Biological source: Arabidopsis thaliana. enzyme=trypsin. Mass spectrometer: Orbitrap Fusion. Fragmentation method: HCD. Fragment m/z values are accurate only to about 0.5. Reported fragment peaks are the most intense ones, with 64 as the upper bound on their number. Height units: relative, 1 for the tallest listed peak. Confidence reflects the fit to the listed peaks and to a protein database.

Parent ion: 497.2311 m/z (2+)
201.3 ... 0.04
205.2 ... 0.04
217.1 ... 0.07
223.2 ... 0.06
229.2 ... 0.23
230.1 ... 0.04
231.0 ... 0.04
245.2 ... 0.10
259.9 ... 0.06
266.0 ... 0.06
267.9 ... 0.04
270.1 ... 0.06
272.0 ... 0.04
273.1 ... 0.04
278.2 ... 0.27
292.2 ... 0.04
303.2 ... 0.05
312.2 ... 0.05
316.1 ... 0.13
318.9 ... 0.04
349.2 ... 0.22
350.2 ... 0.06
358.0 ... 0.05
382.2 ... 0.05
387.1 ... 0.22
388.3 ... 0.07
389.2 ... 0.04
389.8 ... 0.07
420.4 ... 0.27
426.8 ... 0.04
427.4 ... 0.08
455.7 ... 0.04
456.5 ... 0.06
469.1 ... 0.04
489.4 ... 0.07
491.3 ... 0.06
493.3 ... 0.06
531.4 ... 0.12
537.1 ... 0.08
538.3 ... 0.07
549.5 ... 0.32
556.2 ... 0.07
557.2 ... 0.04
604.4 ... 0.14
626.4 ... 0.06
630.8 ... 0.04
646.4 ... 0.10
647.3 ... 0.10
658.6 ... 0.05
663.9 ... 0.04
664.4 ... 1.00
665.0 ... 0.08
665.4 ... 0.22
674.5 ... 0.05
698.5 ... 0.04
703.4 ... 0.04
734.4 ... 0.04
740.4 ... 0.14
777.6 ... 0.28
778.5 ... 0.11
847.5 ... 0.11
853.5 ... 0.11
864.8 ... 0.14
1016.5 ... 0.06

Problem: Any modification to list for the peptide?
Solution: Modifications to report: none.

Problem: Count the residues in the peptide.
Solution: Number of residues: 9.

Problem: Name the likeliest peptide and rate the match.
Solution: ESLDEAAMK
Confidence: secure, 99%

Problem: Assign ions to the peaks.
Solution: 217.1 b2, 278.2 y2, 312.2 b3-H2O, 349.2 y3, 350.2 y3 M+1, 420.4 y4, 427.4 b4-H2O, 531.4 y5-H2O, 549.5 y5, 556.2 b5-H2O, 646.4 y6-H2O, 647.3 y6-NH3, 664.4 y6, 698.5 b7-H2O, 777.6 y7, 778.5 y7 M+1, 847.5 b8, 864.8 y8

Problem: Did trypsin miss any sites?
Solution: The peptide contains none.

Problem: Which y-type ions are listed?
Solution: y2, y3, y4, y5, y6, y7 and y8.

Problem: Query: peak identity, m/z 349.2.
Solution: The signal at m/z 349.2 is annotated y3: the last 3 residues (AMK), charge 1+.